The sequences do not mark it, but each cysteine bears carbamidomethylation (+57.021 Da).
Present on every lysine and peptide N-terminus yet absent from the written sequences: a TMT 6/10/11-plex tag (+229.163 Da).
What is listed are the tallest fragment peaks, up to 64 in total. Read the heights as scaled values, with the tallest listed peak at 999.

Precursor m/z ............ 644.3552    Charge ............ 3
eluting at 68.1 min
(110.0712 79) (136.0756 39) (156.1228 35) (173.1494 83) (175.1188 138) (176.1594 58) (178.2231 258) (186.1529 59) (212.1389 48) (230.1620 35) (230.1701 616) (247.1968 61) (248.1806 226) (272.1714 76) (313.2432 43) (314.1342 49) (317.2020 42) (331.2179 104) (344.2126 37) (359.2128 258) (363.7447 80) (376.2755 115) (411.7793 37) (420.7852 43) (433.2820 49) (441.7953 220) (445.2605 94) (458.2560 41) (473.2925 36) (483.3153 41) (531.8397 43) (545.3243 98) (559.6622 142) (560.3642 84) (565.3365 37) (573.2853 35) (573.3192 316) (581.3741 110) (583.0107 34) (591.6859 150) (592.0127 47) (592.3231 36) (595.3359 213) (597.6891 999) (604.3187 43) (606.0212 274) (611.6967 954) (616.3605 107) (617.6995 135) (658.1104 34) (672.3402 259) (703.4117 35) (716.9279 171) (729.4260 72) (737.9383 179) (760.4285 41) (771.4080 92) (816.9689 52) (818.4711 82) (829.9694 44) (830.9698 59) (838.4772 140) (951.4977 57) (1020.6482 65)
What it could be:
1) EPSEVPT(+79.97)PKRPR | 0.99
Molecular formula: C76[13C]8H142N21[15N]2O26P | Monoisotopic mass: 1930.0443 Da | Backbone bonds with an ion: 6 of 11 | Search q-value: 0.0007
Explained peaks:
mz,ion
175.1188,y1
230.1701,whole tag
272.1714,y2
314.1342,internal PSE
331.2179,a1
359.2128,b1
433.2820,y5-NH3(2+)
441.7953,y5(2+)
483.3153,y6-H3PO4(2+)
531.8397,y7-H3PO4(2+)
581.3741,y8-H3PO4(2+)
611.6967,parent-H3PO4(3+)
672.3402,b4
703.4117,b9-H3PO4(2+)
737.9383,y11-H3PO4(2+)
771.4080,b5
951.4977,b7-H3PO4

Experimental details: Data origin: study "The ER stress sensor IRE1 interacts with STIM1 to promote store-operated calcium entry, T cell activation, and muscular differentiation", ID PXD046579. Species sampled: Mus musculus. Experimental condition: strain: mouse embryonic fibroblasts; material: cells; medium: 25 mM glucose medium; extract: Fe-NTA phosphopeptide enrichment; mixed genotypes: IRE1 knockout and IRE1 knockout with IRE1-HA re-expression. Cleavage enzyme: trypsin. The instrument was Orbitrap Fusion Lumos, and the fragmentation method was HCD.